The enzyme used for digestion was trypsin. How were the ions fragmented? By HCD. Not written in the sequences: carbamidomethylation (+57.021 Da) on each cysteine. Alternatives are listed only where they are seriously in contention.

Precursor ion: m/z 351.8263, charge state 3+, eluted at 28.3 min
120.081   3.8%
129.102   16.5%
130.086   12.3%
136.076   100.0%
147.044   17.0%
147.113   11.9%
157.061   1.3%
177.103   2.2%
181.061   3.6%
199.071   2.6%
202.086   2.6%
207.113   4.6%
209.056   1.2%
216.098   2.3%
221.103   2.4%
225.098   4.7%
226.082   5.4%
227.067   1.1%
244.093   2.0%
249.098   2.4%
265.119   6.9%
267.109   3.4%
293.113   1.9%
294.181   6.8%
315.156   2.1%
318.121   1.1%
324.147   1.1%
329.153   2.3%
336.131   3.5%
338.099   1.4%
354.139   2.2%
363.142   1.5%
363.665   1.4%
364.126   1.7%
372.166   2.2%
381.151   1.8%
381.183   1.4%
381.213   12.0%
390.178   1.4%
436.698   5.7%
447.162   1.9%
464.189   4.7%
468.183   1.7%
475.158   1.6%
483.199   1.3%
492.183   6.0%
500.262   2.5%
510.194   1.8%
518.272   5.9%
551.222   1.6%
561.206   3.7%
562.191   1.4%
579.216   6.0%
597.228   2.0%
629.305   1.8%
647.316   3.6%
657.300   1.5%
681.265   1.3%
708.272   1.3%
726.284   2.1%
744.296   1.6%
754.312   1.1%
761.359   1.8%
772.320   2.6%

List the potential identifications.
- YENEHSFK: 0.99

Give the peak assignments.
immonium F = 120.081 | y1-H2O = 129.102 | y1-NH3 = 130.086 | immonium Y = 136.076 | y1 = 147.113 | internal-EN-CO = 216.098 | internal-HS = 225.098 | internal-EN-H2O = 226.082 | internal-EN = 244.093 | internal-EH-H2O = 249.098 | a2 = 265.119 | internal-EH = 267.109 | b2 = 293.113 | y2 = 294.181 | y5-H2O 2+ = 315.156 | internal-EHS-H2O = 336.131 | internal-EHS = 354.139 | internal-NEH-H2O = 363.142 | internal-HSF = 372.166 | internal-NEH = 381.151 | y6 2+ = 381.183 | y3 = 381.213 | y7-H2O 2+ = 436.698 | internal-NEHS = 468.183 | y4-H2O = 500.262 | internal-ENEH = 510.194 | y4 = 518.272 | y5-H2O = 629.305 | y5 = 647.316 | y6 = 761.359

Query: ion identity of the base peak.
The signal at m/z 136.076 corresponds to immonium Y, namely the immonium ion of tyrosine.